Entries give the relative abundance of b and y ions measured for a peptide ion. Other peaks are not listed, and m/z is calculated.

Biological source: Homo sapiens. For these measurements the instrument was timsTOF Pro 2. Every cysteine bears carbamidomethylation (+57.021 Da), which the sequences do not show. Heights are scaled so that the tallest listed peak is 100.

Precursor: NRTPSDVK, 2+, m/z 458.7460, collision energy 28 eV
271.151;35 b(2)
372.199;57 b(3)
448.240;25 y(4)
545.293;40 y(5)
556.284;93 b(5)
671.311;100 b(6)
770.379;11 b(7)

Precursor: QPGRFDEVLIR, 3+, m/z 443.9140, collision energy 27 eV
288.203;34 y(2)
401.287;100 y(3)
500.355;84 y(4)
552.812;26 y(9)(2+)
578.311;16 b(10)(2+)
586.310;20 b(5)
601.338;92 y(10)(2+)
629.398;91 y(5)
744.425;38 y(6)
891.493;13 y(7)

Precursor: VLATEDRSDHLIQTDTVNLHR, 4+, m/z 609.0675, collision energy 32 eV
270.156;21 y(4)(2+)
312.178;9 y(2)
319.690;18 y(5)(2+)
425.262;25 y(3)
427.728;17 y(7)(2+)
478.251;15 y(8)(2+)
539.305;88 y(4)
542.281;18 y(9)(2+)
562.770;100 b(10)(2+)
598.823;21 y(10)(2+)
619.312;20 b(11)(2+)
629.314;11 b(6)
638.373;32 y(5)
675.854;39 b(12)(2+)
739.421;40 y(6)
739.884;21 b(13)(2+)
847.921;16 b(15)(2+)
854.448;26 y(7)
872.447;14 b(8)
898.445;4 b(16)(2+)
955.496;21 y(8)
987.474;14 b(9)
1025.009;9 y(17)(2+)
1083.554;36 y(9)
1124.533;4 b(10)
1196.638;23 y(10)
1237.617;20 b(11)
1309.722;10 y(11)
1350.701;16 b(12)

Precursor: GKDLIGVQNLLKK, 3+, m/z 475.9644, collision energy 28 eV
388.292;19 y(3)
450.287;100 y(8)(2+)
463.259;89 b(9)(2+)
501.376;69 y(4)
506.829;51 y(9)(2+)
527.319;86 b(5)
584.340;34 b(6)
615.419;14 y(5)
743.477;14 y(6)
842.546;66 y(7)
899.567;16 y(8)
925.510;36 b(9)
1012.651;14 y(9)

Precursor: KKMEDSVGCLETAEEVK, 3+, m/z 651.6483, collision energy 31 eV
246.181;14 y(2)
375.224;16 y(3)
388.238;9 b(3)
409.707;29 b(7)(2+)
438.218;18 b(8)(2+)
459.743;11 y(8)(2+)
504.266;23 y(4)
517.280;22 b(4)
518.234;17 b(9)(2+)
539.758;7 y(9)(2+)
568.269;6 y(10)(2+)
574.776;26 b(10)(2+)
575.304;56 y(5)
632.307;14 b(5)
639.297;25 b(11)(2+)
661.319;3 y(12)(2+)
676.351;100 y(6)
689.821;20 b(12)(2+)
719.339;19 b(6)
783.354;6 y(14)(2+)
789.861;18 b(14)(2+)
805.394;42 y(7)
818.408;28 b(7)
854.382;17 b(15)(2+)
875.429;8 b(8)
912.921;6 y(16)(2+)
918.478;29 y(8)
1035.460;34 b(9)
1078.509;15 y(9)
1135.530;54 y(10)
1148.544;9 b(10)
1277.586;13 b(11)

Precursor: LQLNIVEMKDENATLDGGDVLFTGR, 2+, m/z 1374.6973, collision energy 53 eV
480.257;100 y(4)
593.341;41 y(5)
692.409;96 y(6)
921.479;81 y(9)
1036.506;74 y(10)

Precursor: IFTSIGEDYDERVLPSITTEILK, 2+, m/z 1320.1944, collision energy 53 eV
373.281;46 y(3)
449.239;100 b(4)
1001.588;42 y(9)
1114.672;46 y(10)
1141.505;50 b(10)
1498.884;46 y(13)

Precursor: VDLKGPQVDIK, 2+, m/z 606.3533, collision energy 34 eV
215.103;18 b(2)
328.187;89 b(3)
375.224;100 y(3)
456.282;88 b(4)
474.292;70 y(4)
513.303;16 b(5)
602.351;36 y(5)
699.404;52 y(6)
738.414;100 b(7)
756.425;90 y(7)
837.483;82 b(8)
884.520;48 y(8)
952.510;47 b(9)
1112.631;29 y(10)

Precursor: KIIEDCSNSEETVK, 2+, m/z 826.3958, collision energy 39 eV
347.229;72 y(3)
599.340;45 b(5)
692.346;83 y(6)
1053.452;72 y(9)
1168.479;100 y(10)
1297.521;40 y(11)
1410.605;47 y(12)

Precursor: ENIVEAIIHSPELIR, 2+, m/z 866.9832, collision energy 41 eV
244.093;30 b(2)
357.177;100 b(3)
401.287;45 y(3)
456.245;65 b(4)
530.330;16 y(4)
585.288;8 b(5)
627.382;51 y(5)
656.325;23 b(6)
714.414;39 y(6)
769.409;42 b(7)
851.473;29 y(7)
882.493;21 b(8)
964.557;32 y(8)
1019.552;27 b(9)
1077.641;30 y(9)
1106.584;42 b(10)
1148.679;9 y(10)
1277.721;16 y(11)
1332.679;35 b(12)
1376.790;36 y(12)

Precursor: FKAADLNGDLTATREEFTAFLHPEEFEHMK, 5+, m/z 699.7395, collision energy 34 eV
276.171;20 b(2)
278.153;48 y(2)
347.208;25 b(3)
415.212;21 y(3)
475.208;100 y(7)(2+)
523.734;7 y(8)(2+)
533.272;34 b(5)
573.793;10 b(11)(2+)
592.264;50 y(9)(2+)
646.356;43 b(6)
820.366;50 y(6)
881.917;16 y(14)(2+)
932.447;20 b(9)
1046.461;8 y(8)
1156.582;39 b(21)(2+)
1296.604;7 y(10)
1443.673;7 y(11)